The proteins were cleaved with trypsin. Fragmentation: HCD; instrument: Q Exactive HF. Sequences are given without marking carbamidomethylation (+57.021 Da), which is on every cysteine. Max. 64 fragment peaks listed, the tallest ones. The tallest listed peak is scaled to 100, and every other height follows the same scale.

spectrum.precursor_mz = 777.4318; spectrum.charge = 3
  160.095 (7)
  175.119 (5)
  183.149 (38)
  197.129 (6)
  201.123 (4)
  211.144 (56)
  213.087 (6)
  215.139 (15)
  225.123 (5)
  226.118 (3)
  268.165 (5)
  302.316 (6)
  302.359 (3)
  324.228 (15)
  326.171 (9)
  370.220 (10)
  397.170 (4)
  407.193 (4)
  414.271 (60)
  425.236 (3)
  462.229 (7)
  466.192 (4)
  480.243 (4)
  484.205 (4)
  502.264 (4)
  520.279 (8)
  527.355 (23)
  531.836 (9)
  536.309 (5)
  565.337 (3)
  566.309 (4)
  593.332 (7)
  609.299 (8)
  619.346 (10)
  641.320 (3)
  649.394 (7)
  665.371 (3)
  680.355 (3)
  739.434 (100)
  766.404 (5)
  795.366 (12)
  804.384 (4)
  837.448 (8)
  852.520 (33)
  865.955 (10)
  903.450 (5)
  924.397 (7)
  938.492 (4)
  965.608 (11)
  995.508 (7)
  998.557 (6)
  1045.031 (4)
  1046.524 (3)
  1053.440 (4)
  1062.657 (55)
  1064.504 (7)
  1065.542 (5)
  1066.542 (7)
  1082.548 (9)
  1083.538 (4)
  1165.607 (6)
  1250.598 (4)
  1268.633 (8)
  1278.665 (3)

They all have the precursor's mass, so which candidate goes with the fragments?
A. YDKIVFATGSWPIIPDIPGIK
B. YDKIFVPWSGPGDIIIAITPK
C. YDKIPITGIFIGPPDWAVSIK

A. Per candidate, the matched b and y ions number 17 for A, 3 for B and 3 for C.

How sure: very high
Assignments:
739.434: y7
414.271: y4
211.144: int. PI
1062.657: y10
183.149: int. PI-CO
852.520: y8
527.355: y5
324.228: int. PII
965.608: y9
370.220: y7^2
619.346: b5
1082.548: b10
531.836: y10^2
326.171: int. IPD
837.448: b7
1268.633: b11
520.279: b4
995.508: b9
649.394: int. PIIPDI
593.332: int. PDIPGI
213.087: int. PD
1065.542: b10-NH3
536.309: int. PIIPD
268.165: int. IPG
766.404: b6
938.492: b8
407.193: b3
480.243: int. PDIPG
502.264: b4-H2O
Probably co-isolated: AFVHWYVGEGMEEGEFSEAR (3+), giving y1 175.119, y4 462.229, y5 609.299, b5 641.320, y7 795.366, b6 804.384, b7 903.450